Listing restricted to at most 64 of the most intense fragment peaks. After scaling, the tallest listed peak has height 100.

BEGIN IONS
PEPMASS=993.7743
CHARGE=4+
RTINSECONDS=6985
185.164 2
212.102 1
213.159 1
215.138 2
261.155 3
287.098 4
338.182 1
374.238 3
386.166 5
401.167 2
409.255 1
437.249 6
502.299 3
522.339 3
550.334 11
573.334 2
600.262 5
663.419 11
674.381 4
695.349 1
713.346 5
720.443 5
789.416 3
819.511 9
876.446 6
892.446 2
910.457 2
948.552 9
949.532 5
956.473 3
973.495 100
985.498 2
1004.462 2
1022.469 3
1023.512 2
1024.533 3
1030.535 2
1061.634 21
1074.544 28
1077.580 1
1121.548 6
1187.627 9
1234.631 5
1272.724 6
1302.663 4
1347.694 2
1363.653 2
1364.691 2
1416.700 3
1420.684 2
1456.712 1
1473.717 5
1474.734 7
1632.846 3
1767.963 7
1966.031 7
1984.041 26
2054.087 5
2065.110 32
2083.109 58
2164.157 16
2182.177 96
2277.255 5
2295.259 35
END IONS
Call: none found

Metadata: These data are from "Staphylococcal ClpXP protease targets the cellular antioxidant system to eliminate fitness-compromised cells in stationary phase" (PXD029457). Species of origin: Staphylococcus aureus. Enzyme: trypsin. The spectra were recorded on Orbitrap Fusion Lumos.